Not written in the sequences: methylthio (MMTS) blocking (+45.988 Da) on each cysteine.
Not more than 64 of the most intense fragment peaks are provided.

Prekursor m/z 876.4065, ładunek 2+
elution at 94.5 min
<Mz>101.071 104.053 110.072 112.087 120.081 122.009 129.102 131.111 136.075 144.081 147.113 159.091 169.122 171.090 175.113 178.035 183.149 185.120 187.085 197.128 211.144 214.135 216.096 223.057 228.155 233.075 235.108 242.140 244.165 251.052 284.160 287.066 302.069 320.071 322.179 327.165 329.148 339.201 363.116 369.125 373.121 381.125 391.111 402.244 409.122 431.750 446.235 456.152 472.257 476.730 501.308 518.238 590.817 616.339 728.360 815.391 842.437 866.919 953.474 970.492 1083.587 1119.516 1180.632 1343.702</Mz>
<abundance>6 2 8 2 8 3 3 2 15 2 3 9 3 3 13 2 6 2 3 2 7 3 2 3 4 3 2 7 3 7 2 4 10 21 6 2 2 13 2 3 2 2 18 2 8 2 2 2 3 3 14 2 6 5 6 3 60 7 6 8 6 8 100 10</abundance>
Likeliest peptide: CTSAYPLQPEDVNLR
Match probability: 0.99
Lower-ranked matches: none found
PTMs: only the fixed ones; Molecular formula: C74H118N20O25S2; Monoisotopic mass: 1750.8018 Da; Precursor mass error: -1.9 ppm; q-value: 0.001; From protein: N-acetylneuraminate-9-phosphate synthase (NANS, Q5ZMH8); Protein positions: 184-198; Neutral mass: 1750.798 Da; Stretches of unproven order: C1-T2, S3-A4, P9-E10, N13-R15
Ions assigned:
  402.244 y3
  501.308 y4
  616.339 y5
  842.437 y7
  970.492 y8
  1083.587 y9
  1180.632 y10
  590.817 y10^2
  1343.702 y11
  251.052 b2
  409.122 b4
  728.360 y6-17
  953.474 y8-17
  320.071 b3-18
  391.111 b4-18
  122.009 a1
  223.057 a2
  381.125 a4
  183.149 int. PL-28
  211.144 int. PL
  235.108 int. AY
  329.148 int. DVN
  339.201 int. PLQ
  101.071 immonium Q
  112.087 immonium R-17
  136.075 immonium Y

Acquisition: Taxon: Gallus gallus. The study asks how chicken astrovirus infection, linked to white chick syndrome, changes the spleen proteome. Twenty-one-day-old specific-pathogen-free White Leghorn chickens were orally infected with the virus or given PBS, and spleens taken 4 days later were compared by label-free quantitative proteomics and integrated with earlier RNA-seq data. Protein cleavage by trypsin. The instrument was Q Exactive.